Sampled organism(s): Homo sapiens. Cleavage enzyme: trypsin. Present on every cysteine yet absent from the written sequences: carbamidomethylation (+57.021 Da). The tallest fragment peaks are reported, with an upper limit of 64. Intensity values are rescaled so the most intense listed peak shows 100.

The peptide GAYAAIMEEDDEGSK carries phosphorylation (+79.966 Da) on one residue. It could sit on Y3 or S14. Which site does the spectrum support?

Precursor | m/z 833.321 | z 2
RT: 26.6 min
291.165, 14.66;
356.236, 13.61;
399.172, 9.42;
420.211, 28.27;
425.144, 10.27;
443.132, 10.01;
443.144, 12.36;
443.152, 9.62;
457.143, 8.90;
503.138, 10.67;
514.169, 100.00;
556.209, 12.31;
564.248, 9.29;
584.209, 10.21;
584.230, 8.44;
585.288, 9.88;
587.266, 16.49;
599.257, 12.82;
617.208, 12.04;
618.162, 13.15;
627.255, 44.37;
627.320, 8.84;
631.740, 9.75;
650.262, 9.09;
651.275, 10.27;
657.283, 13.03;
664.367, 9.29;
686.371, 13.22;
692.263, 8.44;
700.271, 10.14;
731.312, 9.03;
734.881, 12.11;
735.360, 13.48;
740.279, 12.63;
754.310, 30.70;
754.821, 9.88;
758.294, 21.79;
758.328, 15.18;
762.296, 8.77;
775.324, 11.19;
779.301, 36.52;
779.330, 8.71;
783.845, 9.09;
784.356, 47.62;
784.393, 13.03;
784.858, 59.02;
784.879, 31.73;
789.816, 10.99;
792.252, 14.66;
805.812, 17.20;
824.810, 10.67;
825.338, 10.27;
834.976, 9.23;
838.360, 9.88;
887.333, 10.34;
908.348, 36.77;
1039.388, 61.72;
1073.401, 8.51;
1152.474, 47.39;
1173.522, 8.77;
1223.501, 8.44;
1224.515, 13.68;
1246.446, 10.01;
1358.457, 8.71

Y3 carries the modification: GAY[Phospho]AAIMEEDDEGSK. The evidence from b5 at 514.169, y9 at 1039.388 and y10 at 1152.474 fits Y3 and not S14.

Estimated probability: 99%
What each peak is:
514.17,b5
1039.39,y9
1152.47,y10
627.26,b6
908.35,y8
779.30,y7
420.21,y4
758.29,b7
291.17,y3
599.26,a6
740.28,b7-H2O
824.81,precursor-NH3²⁺
887.33,b8
443.13,b4
1246.45,b11
650.26,y6
1223.50,y11